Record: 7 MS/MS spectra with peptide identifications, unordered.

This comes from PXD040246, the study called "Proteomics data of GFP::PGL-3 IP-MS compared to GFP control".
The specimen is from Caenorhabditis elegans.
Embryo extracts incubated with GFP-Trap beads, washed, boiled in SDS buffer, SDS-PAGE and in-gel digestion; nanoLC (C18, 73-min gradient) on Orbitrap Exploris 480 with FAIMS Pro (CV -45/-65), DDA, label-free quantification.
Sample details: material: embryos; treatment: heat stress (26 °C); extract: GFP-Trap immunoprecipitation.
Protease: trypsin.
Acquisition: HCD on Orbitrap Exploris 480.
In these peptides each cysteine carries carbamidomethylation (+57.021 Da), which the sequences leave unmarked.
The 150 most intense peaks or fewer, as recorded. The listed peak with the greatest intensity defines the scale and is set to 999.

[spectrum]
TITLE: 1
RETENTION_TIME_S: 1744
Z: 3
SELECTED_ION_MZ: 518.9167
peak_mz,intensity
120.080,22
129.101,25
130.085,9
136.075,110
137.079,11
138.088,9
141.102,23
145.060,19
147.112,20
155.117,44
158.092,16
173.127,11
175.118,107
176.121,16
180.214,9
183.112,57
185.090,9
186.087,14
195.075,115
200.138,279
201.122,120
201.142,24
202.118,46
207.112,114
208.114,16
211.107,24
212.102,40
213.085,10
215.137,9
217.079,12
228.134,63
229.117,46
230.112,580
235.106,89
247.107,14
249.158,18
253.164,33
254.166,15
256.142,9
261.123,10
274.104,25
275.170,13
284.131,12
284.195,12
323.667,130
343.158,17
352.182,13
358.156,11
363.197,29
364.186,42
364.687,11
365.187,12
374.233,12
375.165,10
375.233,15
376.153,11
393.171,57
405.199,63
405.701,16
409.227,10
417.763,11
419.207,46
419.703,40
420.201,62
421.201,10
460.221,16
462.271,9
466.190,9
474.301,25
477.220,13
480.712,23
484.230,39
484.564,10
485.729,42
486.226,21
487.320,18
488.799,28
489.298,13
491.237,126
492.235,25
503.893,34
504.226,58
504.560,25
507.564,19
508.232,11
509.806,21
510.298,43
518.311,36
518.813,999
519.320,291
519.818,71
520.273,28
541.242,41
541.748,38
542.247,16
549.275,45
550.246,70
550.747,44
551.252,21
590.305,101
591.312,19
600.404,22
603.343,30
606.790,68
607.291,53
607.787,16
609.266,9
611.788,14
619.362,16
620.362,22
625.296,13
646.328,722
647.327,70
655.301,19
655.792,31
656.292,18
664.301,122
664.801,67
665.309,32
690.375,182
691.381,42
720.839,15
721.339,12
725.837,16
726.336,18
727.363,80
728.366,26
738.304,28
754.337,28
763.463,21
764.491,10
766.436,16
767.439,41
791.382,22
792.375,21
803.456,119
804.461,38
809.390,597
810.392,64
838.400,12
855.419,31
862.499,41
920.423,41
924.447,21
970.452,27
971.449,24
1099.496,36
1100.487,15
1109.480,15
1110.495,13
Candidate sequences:
1. NLDIEDQHVANMR	high
Molecular formula: C63H103N21O23S | Monoisotopic mass: 1553.7256 Da | Matched intensity: 24%
Fragment assignments: 158.092: y1-NH3, 175.118: y1, 176.121: y1 iso1, 200.138: a2, 201.142: a2 iso1, 211.107: b2-NH3, 228.134: b2, 343.158: b3, 358.156: internal DIE, 364.186: y6 2+, 364.687: y6 2+ iso1, 419.703: y7-NH3 2+, 420.201: y3, 421.201: y3 iso1, 477.220: y8-NH3 2+, 485.729: y8 2+, 486.226: y8 2+ iso1, 491.237: y4, 541.242: y9-H2O 2+, 541.748: y9-H2O 2+ iso1, 542.247: y9-H2O 2+ iso2, 550.246: y9 2+, 550.747: y9 2+ iso1, 551.252: y9 2+ iso2, 590.305: y5, 591.312: y5 iso1, 606.790: y10 2+, 607.291: y10 2+ iso1, 607.787: y10 2+ iso2, 625.296: b11 2+, 655.301: y11-H2O 2+, 655.792: y11-NH3 2+, 656.292: y11-NH3 2+ iso1, 664.301: y11 2+, 664.801: y11 2+ iso1, 665.309: y11 2+ iso2, 720.839: y12 2+, 721.339: y12 2+ iso1, 727.363: y6, 728.366: y6 iso1, 838.400: y7-NH3, 855.419: y7, 970.452: y8, 971.449: y8 iso1, 1099.496: y9

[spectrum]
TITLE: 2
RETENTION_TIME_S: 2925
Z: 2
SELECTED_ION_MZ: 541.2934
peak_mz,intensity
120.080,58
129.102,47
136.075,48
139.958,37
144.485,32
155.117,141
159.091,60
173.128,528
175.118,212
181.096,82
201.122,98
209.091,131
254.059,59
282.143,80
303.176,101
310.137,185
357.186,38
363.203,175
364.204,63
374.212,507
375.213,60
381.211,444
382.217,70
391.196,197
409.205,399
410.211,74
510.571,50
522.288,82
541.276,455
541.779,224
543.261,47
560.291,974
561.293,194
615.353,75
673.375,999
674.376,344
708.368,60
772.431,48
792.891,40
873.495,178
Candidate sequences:
1. [Gln->pyro-Glu]-QPTVLWAQR	high
Molecular formula: C50H76N14O13 | Monoisotopic mass: 1080.5716 Da | Matched intensity: 80%
Fragment assignments: 159.091: imm W, 173.128: internal TV-CO, 175.118: y1, 181.096: a2, 201.122: internal TV, 209.091: b2, 282.143: a3, 303.176: y2, 310.137: b3, 357.186: y3-NH3, 374.212: y3, 375.213: y3 iso1, 381.211: a4, 382.217: a4 iso1, 391.196: b4-H2O, 409.205: b4, 410.211: b4 iso1, 522.288: b5, 543.261: y4-NH3, 560.291: y4, 561.293: y4 iso1, 673.375: y5, 674.376: y5 iso1, 708.368: b6, 873.495: y7

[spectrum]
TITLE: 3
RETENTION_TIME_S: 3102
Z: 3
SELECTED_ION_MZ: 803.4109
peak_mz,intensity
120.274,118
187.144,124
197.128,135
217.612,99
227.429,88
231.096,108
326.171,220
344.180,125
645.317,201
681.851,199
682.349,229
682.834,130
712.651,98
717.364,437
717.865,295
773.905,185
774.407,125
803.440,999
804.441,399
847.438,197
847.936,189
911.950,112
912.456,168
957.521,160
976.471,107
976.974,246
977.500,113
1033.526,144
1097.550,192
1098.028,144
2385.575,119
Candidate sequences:
1. LTELEEFIAGPNHAQIGQIGDR	fairly high
Molecular formula: C105H166N30O35 | Monoisotopic mass: 2407.2132 Da | Matched intensity: 60%
Fragment assignments: 187.144: a2, 197.128: b2-H2O, 231.096: internal TE, 326.171: b3-H2O, 344.180: b3, 645.317: y6, 681.851: y13 2+, 682.349: y13 2+ iso1, 717.364: y14 2+, 717.865: y14 2+ iso1, 773.905: y15 2+, 774.407: y15 2+ iso1, 847.438: y16 2+, 847.936: y16 2+ iso1, 911.950: y17 2+, 912.456: y17 2+ iso1, 957.521: y9, 976.471: y18 2+, 976.974: y18 2+ iso1, 1097.550: y20 2+

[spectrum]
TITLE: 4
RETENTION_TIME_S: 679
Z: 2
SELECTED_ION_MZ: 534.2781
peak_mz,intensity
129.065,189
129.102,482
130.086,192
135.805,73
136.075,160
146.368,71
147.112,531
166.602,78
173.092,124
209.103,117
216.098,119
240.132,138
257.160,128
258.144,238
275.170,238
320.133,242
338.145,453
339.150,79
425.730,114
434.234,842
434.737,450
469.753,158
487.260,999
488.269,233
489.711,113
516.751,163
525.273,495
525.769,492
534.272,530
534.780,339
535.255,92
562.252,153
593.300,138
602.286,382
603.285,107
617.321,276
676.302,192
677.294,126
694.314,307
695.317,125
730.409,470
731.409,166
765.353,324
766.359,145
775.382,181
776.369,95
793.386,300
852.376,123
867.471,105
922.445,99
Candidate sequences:
1. EAHLENVQK	high
Molecular formula: C45H74N14O16 | Monoisotopic mass: 1066.5407 Da | Matched intensity: 63%
Fragment assignments: 129.102: y1-H2O, 130.086: y1-NH3, 147.112: y1, 173.092: a2, 209.103: internal AH, 257.160: y2-H2O, 258.144: y2-NH3, 275.170: y2, 320.133: b3-H2O, 338.145: b3, 339.150: b3 iso1, 425.730: y7-NH3 2+, 434.234: y7 2+, 434.737: y7 2+ iso1, 469.753: y8 2+, 525.273: prec-H2O 2+, 534.272: prec 2+, 562.252: b5-H2O, 617.321: y5, 676.302: b6-H2O, 677.294: b6-NH3, 694.314: b6, 695.317: b6 iso1, 730.409: y6, 731.409: y6 iso1, 775.382: b7-H2O, 776.369: b7-NH3, 793.386: b7, 867.471: y7

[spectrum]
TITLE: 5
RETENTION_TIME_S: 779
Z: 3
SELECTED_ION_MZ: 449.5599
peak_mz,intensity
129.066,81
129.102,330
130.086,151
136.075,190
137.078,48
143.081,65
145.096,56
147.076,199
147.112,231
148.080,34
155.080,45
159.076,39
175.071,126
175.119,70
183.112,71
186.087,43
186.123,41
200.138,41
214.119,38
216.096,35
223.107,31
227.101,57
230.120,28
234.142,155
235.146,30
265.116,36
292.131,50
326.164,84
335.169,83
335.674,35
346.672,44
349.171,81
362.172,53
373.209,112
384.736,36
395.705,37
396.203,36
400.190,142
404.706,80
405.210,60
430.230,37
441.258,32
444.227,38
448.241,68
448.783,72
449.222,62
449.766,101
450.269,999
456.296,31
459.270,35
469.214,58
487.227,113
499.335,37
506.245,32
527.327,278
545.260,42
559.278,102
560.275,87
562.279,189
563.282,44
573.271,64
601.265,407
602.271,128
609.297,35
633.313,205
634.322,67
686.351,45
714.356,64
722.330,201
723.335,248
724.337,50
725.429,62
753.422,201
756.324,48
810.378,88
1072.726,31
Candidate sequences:
1. RGADSNLANVDSK	high
Molecular formula: C53H91N19O22 | Monoisotopic mass: 1345.6586 Da | Matched intensity: 35%
Fragment assignments: 129.102: y1-H2O, 130.086: y1-NH3, 147.112: y1, 234.142: y2, 235.146: y2 iso1, 292.131: b6-H2O 2+, 349.171: y3, 400.190: b4, 430.230: y4-H2O, 469.214: b5-H2O, 487.227: b5, 545.260: y5-NH3, 562.279: y5, 563.282: y5 iso1, 573.271: a6, 601.265: b6, 602.271: b6 iso1, 633.313: y6, 634.322: y6 iso1, 686.351: a7, 714.356: b7

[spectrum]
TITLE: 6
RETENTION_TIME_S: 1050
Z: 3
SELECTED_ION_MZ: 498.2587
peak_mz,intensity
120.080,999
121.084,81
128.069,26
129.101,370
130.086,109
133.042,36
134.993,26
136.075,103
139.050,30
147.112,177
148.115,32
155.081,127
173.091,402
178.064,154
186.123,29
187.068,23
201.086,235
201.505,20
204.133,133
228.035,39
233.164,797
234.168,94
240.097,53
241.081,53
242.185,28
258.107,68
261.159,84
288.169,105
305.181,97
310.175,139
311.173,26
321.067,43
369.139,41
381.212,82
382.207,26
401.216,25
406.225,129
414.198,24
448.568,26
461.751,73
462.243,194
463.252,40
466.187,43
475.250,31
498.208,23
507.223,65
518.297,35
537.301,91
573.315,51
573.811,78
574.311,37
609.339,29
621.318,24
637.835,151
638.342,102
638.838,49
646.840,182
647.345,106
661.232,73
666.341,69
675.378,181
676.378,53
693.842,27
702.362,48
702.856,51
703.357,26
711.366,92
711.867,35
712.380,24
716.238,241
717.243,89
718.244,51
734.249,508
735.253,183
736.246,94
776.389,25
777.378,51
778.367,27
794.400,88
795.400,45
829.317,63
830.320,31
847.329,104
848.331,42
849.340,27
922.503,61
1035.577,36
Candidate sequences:
1. AEEQLKQEGVAYK	high
Molecular formula: C65H105N17O23 | Monoisotopic mass: 1491.7569 Da | Matched intensity: 36%
Fragment assignments: 129.101: y1-H2O, 130.086: y1-NH3, 136.075: imm Y, 147.112: y1, 148.115: y1 iso1, 173.091: a2, 201.086: b2, 310.175: y2, 381.212: y3, 414.198: internal QEGV, 461.751: y8 2+, 518.297: y9 2+, 537.301: y5, 573.315: y10-H2O 2+, 573.811: y10-NH3 2+, 574.311: y10-NH3 2+ iso1, 637.835: y11-H2O 2+, 638.342: y11-H2O 2+ iso1, 646.840: y11 2+, 647.345: y11 2+ iso1, 666.341: y6, 702.362: y12-H2O 2+, 702.856: y12-NH3 2+, 703.357: y12-NH3 2+ iso1, 711.366: y12 2+, 711.867: y12 2+ iso1, 776.389: y7-H2O, 777.378: y7-NH3, 794.400: y7, 795.400: y7 iso1, 922.503: y8, 1035.577: y9

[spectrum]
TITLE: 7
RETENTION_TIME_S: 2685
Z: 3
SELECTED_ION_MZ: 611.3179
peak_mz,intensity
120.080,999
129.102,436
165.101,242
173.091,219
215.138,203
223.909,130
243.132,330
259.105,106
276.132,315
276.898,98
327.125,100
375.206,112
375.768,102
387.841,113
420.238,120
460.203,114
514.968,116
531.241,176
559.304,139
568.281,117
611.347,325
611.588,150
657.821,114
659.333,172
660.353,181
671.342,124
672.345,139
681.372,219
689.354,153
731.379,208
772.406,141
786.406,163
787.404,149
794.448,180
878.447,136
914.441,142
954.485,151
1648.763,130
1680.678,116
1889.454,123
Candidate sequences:
1. RPNEALLCFATPSDLK	fairly high
Molecular formula: C80H130N22O25S | Monoisotopic mass: 1830.9298 Da | Matched intensity: 43%
Fragment assignments: 120.080: imm F, 129.102: y1-H2O, 276.132: b5-NH3 2+, 559.304: y5, 568.281: b5, 659.333: y12-H2O 2+, 660.353: y6, 681.372: b6, 731.379: y7, 794.448: b7, 878.447: y8, 954.485: b8